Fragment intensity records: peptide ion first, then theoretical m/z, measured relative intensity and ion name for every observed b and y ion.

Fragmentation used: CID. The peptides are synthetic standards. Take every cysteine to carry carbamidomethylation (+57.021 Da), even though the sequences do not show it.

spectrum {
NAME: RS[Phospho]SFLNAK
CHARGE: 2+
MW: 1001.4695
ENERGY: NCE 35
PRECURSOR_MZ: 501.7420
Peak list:
147.113, 0.14 (y1)
218.150, 0.46 (y2)
279.607, 0.06 (b4 2+)
324.107, 0.57 (b2)
332.193, 0.79 (y3)
336.149, 0.08 (b5 2+)
340.192, 0.02 (y6 2+)
393.171, 0.05 (b6 2+)
411.139, 0.05 (b3)
423.691, 0.21 (y7 2+)
428.689, 0.29 (b7 2+)
445.277, 0.42 (y4)
558.207, 0.38 (b4)
592.345, 0.25 (y5)
671.291, 0.94 (b5)
679.377, 0.81 (y6)
785.334, 0.92 (b6)
846.376, 0.11 (y7)
856.371, 1.00 (b7)
}

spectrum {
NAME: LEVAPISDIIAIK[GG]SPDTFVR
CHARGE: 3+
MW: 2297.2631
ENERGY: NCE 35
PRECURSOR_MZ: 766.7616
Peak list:
243.134, 0.76 (b2)
261.655, 0.03 (y4 2+)
274.187, 0.01 (y2)
342.202, 0.53 (b3)
367.695, 0.05 (y6 2+)
411.211, 0.03 (y7 2+)
413.239, 0.59 (b4)
421.256, 0.05 (y3)
510.292, 0.02 (b5)
522.303, 0.13 (y4)
532.280, 0.34 (y8 2+)
588.822, 0.20 (y9 2+)
623.376, 0.07 (b6)
624.341, 0.26 (y10 2+)
637.330, 0.05 (y5)
680.883, 0.08 (y11 2+)
710.408, 0.24 (b7)
734.383, 0.62 (y6)
737.425, 0.07 (y12 2+)
739.435, 0.07 (b13 2+)
782.951, 0.05 (b14 2+)
794.938, 0.08 (y13 2+)
821.415, 1.00 (y7)
825.435, 0.06 (b8)
831.477, 0.03 (b15 2+)
838.454, 0.16 (y14 2+)
888.991, 0.05 (b16 2+)
894.996, 0.15 (y15 2+)
938.519, 0.06 (b9)
939.515, 0.03 (b17 2+)
1013.049, 0.06 (b18 2+)
1051.603, 0.09 (b10)
1063.553, 0.50 (y8)
1093.097, 0.08 (y19 2+)
1122.641, 0.13 (b11)
1176.637, 0.15 (y9)
1235.725, 0.20 (b12)
1247.674, 0.19 (y10)
1360.758, 0.06 (y11)
1473.842, 0.01 (y12)
}

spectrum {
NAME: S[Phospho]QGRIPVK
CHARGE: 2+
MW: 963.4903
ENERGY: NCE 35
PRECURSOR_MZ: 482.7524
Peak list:
147.113, 0.09 (y1)
246.181, 0.03 (y2)
255.097, 0.01 (b4 2+)
296.064, 0.06 (b2)
311.639, 0.05 (b5 2+)
335.224, 0.12 (y6 2+)
343.234, 0.55 (y3)
399.253, 1.00 (y7 2+)
409.700, 0.02 (b7 2+)
456.318, 0.17 (y4)
509.187, 0.14 (b4)
612.419, 0.03 (y5)
622.271, 0.49 (b5)
669.441, 0.28 (y6)
719.324, 0.02 (b6)
818.392, 0.26 (b7)
}

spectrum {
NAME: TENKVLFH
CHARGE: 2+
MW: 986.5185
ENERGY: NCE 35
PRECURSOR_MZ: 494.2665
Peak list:
156.077, 0.41 (y1)
231.098, 0.26 (b2)
303.145, 0.30 (y2)
322.200, 0.01 (y5 2+)
345.140, 0.04 (b3)
379.221, 1.00 (y6 2+)
416.229, 0.31 (y3)
443.743, 0.10 (y7 2+)
473.235, 0.18 (b4)
515.298, 0.34 (y4)
572.304, 0.15 (b5)
643.393, 0.15 (y5)
685.388, 0.24 (b6)
757.436, 0.69 (y6)
832.456, 0.59 (b7)
}